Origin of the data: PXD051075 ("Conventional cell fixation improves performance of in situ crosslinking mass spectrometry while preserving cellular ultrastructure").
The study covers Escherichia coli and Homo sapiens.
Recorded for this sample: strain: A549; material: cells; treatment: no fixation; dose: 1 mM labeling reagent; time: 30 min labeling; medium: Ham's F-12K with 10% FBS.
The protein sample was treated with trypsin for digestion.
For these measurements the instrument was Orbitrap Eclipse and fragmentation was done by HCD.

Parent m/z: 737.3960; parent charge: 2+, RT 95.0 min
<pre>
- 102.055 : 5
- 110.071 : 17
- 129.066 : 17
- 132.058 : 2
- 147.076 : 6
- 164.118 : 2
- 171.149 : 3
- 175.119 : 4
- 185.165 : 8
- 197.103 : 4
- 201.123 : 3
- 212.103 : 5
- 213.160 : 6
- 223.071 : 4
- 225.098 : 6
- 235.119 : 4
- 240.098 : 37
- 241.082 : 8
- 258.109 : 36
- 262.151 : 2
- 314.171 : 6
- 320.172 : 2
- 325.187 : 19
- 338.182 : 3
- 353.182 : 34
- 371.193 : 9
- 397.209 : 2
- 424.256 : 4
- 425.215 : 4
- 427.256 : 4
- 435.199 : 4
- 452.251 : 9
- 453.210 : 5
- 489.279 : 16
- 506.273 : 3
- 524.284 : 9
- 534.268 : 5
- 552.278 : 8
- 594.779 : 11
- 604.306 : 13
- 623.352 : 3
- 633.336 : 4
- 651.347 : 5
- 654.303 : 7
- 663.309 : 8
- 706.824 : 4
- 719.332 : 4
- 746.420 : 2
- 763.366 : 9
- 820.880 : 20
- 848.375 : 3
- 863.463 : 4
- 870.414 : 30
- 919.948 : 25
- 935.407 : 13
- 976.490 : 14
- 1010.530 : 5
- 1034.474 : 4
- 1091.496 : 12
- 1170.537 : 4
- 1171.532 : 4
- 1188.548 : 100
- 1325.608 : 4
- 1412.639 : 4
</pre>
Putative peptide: LVNHFVEEFK[Propionyl]R (35%); else anything else (65%)
Assigned peaks:
<pre>
- 102.055 : 5 E immonium
- 110.071 : 17 H immonium
- 129.066 : 17 ?
- 132.058 : 2 ?
- 147.076 : 6 ?
- 164.118 : 2 ?
- 171.149 : 3 ?
- 175.119 : 4 y1
- 185.165 : 8 a2
- 197.103 : 4 ?
- 201.123 : 3 ?
- 212.103 : 5 ?
- 213.160 : 6 b2
- 223.071 : 4 ?
- 225.098 : 6 ?
- 235.119 : 4 ?
- 240.098 : 37 ?
- 241.082 : 8 ?
- 258.109 : 36 ?
- 262.151 : 2 ?
- 314.171 : 6 ?
- 320.172 : 2 ?
- 325.187 : 19 ?
- 338.182 : 3 ?
- 353.182 : 34 ?
- 371.193 : 9 ?
- 397.209 : 2 ?
- 424.256 : 4 ?
- 425.215 : 4 ?
- 427.256 : 4 ?
- 435.199 : 4 ?
- 452.251 : 9 ?
- 453.210 : 5 ?
- 489.279 : 16 y3-NH3
- 506.273 : 3 ?
- 524.284 : 9 ?
- 534.268 : 5 ?
- 552.278 : 8 ?
- 594.779 : 11 ?
- 604.306 : 13 ?
- 623.352 : 3 ?
- 633.336 : 4 ?
- 651.347 : 5 ?
- 654.303 : 7 ?
- 663.309 : 8 ?
- 706.824 : 4 ?
- 719.332 : 4 ?
- 746.420 : 2 ?
- 763.366 : 9 ?
- 820.880 : 20 ?
- 848.375 : 3 ?
- 863.463 : 4 y6
- 870.414 : 30 ?
- 919.948 : 25 ?
- 935.407 : 13 ?
- 976.490 : 14 ?
- 1010.530 : 5 y7
- 1034.474 : 4 ?
- 1091.496 : 12 ?
- 1170.537 : 4 ?
- 1171.532 : 4 ?
- 1188.548 : 100 ?
- 1325.608 : 4 ?
- 1412.639 : 4 ?
</pre>